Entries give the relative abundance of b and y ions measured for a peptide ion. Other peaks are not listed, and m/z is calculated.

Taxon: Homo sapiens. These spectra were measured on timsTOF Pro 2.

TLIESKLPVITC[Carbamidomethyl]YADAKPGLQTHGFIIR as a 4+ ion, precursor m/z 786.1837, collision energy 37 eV
mass=215.1390, height=466 <b2>
mass=288.2030, height=212 <y2>
mass=328.2231, height=203 <b3>
mass=371.7216, height=406 <y6^2>
mass=401.2871, height=593 <y3>
mass=422.2454, height=500 <y7^2>
mass=441.7684, height=999 <b8^2>
mass=457.2657, height=178 <b4>
mass=486.2747, height=440 <y8^2>
mass=491.3026, height=593 <b9^2>
mass=542.8167, height=398 <y9^2>
mass=544.2977, height=415 <b5>
mass=547.8446, height=195 <b10^2>
mass=548.3555, height=127 <y4>
mass=571.3275, height=711 <y10^2>
mass=598.3685, height=203 <b11^2>
mass=605.3770, height=618 <y5>
mass=619.8538, height=593 <y11^2>
mass=672.3926, height=669 <b6>
mass=683.9013, height=483 <y12^2>
mass=719.4199, height=754 <y13^2>
mass=742.4359, height=288 <y6>
mass=776.9333, height=322 <y14^2>
mass=785.4767, height=169 <b7>
mass=812.4519, height=432 <y15^2>
mass=843.4835, height=381 <y7>
mass=882.5295, height=305 <b8>
mass=888.4661, height=186 <b16^2>
mass=893.9836, height=415 <y16^2>
mass=971.5421, height=102 <y8>
mass=973.9989, height=500 <y17^2>
mass=981.5979, height=610 <b9>
mass=1024.5227, height=711 <y18^2>
mass=1029.5507, height=178 <b19^2>
mass=1081.0648, height=110 <y19^2>
mass=1094.6820, height=85 <b10>
mass=1130.5990, height=85 <y20^2>
mass=1141.6477, height=102 <y10>
mass=1179.1254, height=390 <y21^2>
mass=1195.7296, height=93 <b11>
mass=1200.6458, height=178 <b22^2>
mass=1235.6674, height=102 <y22^2>
mass=1238.7004, height=677 <y11>
mass=1552.8595, height=85 <y14>

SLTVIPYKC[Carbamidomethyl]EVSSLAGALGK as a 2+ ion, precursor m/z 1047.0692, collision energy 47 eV
mass=302.1711, height=581 <b3>
mass=401.2395, height=232 <b4>
mass=514.3235, height=999 <b5>
mass=611.3763, height=627 <b6>
mass=1031.5731, height=581 <y11>
mass=1290.6763, height=232 <b11>
mass=1464.7402, height=906 <b13>
mass=1579.8148, height=232 <y15>

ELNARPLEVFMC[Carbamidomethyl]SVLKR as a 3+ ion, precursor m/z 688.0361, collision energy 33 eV
mass=303.2139, height=315 <y2>
mass=416.2980, height=242 <y3>
mass=447.2384, height=284 <y7^2>
mass=511.7851, height=484 <b9^2>
mass=602.3984, height=715 <y5>
mass=762.4291, height=999 <y6>
mass=893.4695, height=116 <y7>
mass=923.4945, height=337 <b8>
mass=1022.5629, height=494 <b9>
mass=1040.5380, height=137 <y8>
mass=1169.6313, height=284 <b10>

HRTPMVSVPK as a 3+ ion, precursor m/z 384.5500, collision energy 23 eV
mass=244.1656, height=418 <y2>
mass=294.1673, height=651 <b2>
mass=312.1577, height=999 <b5^2>
mass=343.2340, height=639 <y3>
mass=361.6920, height=407 <b6^2>
mass=405.2080, height=558 <b7^2>
mass=430.2660, height=232 <y4>
mass=529.3344, height=139 <y5>
mass=623.3082, height=732 <b5>
mass=722.3766, height=256 <b6>
mass=809.4087, height=662 <b7>
mass=908.4771, height=256 <b8>

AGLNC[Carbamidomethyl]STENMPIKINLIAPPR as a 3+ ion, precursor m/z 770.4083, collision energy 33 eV
mass=242.1499, height=752 <b3>
mass=356.1928, height=819 <b4>
mass=369.2245, height=752 <y3>
mass=440.2616, height=999 <y4>
mass=511.3295, height=719 <y9^2>
mass=516.2235, height=247 <b5>
mass=553.3456, height=696 <y5>
mass=603.2555, height=236 <b6>
mass=616.3979, height=920 <y11^2>
mass=666.4297, height=404 <y6>
mass=681.9182, height=595 <y12^2>
mass=708.8342, height=258 <b13^2>
mass=738.9396, height=651 <y13^2>
mass=765.3762, height=483 <b14^2>
mass=780.4727, height=236 <y7>
mass=803.4609, height=752 <y14^2>
mass=822.3976, height=483 <b15^2>
mass=853.9847, height=281 <y15^2>
mass=878.9396, height=270 <b16^2>
mass=893.5567, height=348 <y8>
mass=897.5007, height=898 <y16^2>
mass=947.3887, height=471 <b9>
mass=971.0002, height=112 <b18^2>
mass=977.5161, height=640 <y17^2>
mass=1021.6517, height=112 <y9>
mass=1034.5375, height=797 <y18^2>
mass=1078.4292, height=550 <b10>
mass=1091.0796, height=640 <y19^2>
mass=1231.7885, height=483 <y11>
mass=1288.5660, height=112 <b12>

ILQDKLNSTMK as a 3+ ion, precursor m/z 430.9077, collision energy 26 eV
mass=278.1533, height=233 <y2>
mass=379.2010, height=999 <y3>
mass=466.2330, height=982 <y4>
mass=572.8052, height=500 <b10^2>
mass=580.2759, height=533 <y5>
mass=589.3159, height=782 <y10^2>
mass=693.3600, height=932 <y6>
mass=821.4550, height=416 <y7>
mass=936.4819, height=200 <y8>
mass=1064.5405, height=366 <y9>

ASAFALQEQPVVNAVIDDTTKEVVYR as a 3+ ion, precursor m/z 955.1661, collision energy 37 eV
mass=377.1819, height=633 <b4>
mass=437.2507, height=324 <y3>
mass=448.2191, height=394 <b5>
mass=561.3031, height=591 <b6>
mass=689.3617, height=985 <b7>
mass=818.4043, height=605 <b8>
mass=946.4629, height=169 <b9>
mass=959.5176, height=633 <y17^2>
mass=1023.5469, height=183 <y18^2>
mass=1043.5156, height=352 <b10>
mass=1088.0682, height=859 <y19^2>
mass=1152.0975, height=999 <y20^2>
mass=1208.6395, height=422 <y21^2>
mass=1214.1238, height=380 <b23^2>
mass=1225.6060, height=295 <y10>
mass=1244.1581, height=338 <y22^2>
mass=1353.2108, height=380 <y24^2>

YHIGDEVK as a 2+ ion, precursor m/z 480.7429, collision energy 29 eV
mass=246.1812, height=532 <y2>
mass=301.1295, height=661 <b2>
mass=375.2238, height=130 <y3>
mass=414.2136, height=324 <b3>
mass=547.2722, height=973 <y5>
mass=586.2620, height=545 <b5>
mass=660.3563, height=999 <y6>
mass=715.3046, height=428 <b6>
mass=797.4152, height=324 <y7>

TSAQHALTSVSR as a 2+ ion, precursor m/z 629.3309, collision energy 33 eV
mass=189.0870, height=908 <b2>
mass=262.1510, height=114 <y2>
mass=388.1827, height=829 <b4>
mass=448.2514, height=340 <y4>
mass=525.2416, height=431 <b5>
mass=549.2991, height=738 <y5>
mass=596.2787, height=477 <b6>
mass=662.3832, height=999 <y6>
mass=709.3628, height=114 <b7>
mass=733.4203, height=738 <y7>
mass=870.4792, height=863 <y8>
mass=998.5378, height=125 <y9>
mass=1069.5748, height=636 <y10>
mass=1156.6069, height=261 <y11>

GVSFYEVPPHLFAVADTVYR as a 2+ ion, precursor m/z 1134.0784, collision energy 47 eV
mass=437.2507, height=660 <y3>
mass=538.2984, height=693 <y4>
mass=653.3253, height=193 <y5>
mass=683.3035, height=177 <b6>
mass=782.3719, height=548 <b7>
mass=823.4308, height=177 <y7>
mass=894.4680, height=999 <y8>
mass=1041.5364, height=500 <y9>
mass=1113.5364, height=354 <b10>
mass=1154.6205, height=226 <y10>
mass=1226.6205, height=338 <b11>
mass=1388.7321, height=500 <y12>
mass=1485.7849, height=177 <y13>
mass=1584.8533, height=338 <y14>

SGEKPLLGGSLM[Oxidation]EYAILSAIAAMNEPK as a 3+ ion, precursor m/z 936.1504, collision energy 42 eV
mass=244.1656, height=185 <y2>
mass=373.2082, height=416 <y3>
mass=402.1983, height=111 <b4>
mass=487.2511, height=250 <y4>
mass=499.2511, height=416 <b5>
mass=593.8105, height=546 <b12^2>
mass=612.3351, height=426 <b6>
mass=618.2916, height=111 <y5>
mass=658.3317, height=92 <b13^2>
mass=689.3287, height=398 <y6>
mass=725.4192, height=185 <b7>
mass=739.8634, height=240 <b14^2>
mass=760.3658, height=527 <y7>
mass=775.3820, height=213 <b15^2>
mass=782.4407, height=287 <b8>
mass=810.9187, height=250 <y15^2>
mass=831.9240, height=194 <b16^2>
mass=873.4499, height=314 <y8>
mass=888.4661, height=351 <b17^2>
mass=926.4942, height=204 <b10>
mass=944.4870, height=444 <y9>
mass=1031.5190, height=999 <y10>
mass=1059.5612, height=194 <b21^2>
mass=1144.6030, height=462 <y11>
mass=1186.6136, height=379 <b12>
mass=1257.6871, height=240 <y12>
mass=1315.6562, height=213 <b13>
mass=1328.7242, height=213 <y13>
mass=1491.7876, height=102 <y14>
mass=1549.7567, height=305 <b15>

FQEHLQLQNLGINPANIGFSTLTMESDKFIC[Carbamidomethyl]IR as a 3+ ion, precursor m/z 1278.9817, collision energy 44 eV
mass=655.3198, height=172 <b5>
mass=966.0103, height=723 <b17^2>
mass=1111.5713, height=207 <b20^2>
mass=1207.5958, height=362 <y21^2>
mass=1251.6481, height=344 <b10>
mass=1264.1378, height=999 <y22^2>
mass=1292.6486, height=190 <y23^2>
mass=1308.6696, height=568 <b11>
mass=1526.7833, height=964 <y27^2>

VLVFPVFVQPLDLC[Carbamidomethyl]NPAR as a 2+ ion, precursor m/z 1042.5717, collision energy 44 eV
mass=213.1598, height=143 <b2>
mass=312.2282, height=999 <b3>
mass=343.2088, height=442 <y3>
mass=457.2518, height=392 <y4>
mass=459.2966, height=314 <b4>
mass=556.3494, height=93 <b5>
mass=617.2824, height=571 <y5>
mass=655.4178, height=307 <b6>
mass=730.3665, height=799 <y6>
mass=802.4861, height=185 <b7>
mass=845.3934, height=164 <y7>
mass=901.5546, height=300 <b8>
mass=958.4775, height=178 <y8>
mass=1029.6132, height=221 <b9>
mass=1055.5303, height=757 <y9>
mass=1183.5889, height=442 <y10>
mass=1282.6572, height=471 <y11>
mass=1429.7257, height=71 <y12>
mass=1528.7941, height=71 <y13>
mass=1625.8468, height=164 <y14>
mass=1627.8916, height=71 <b14>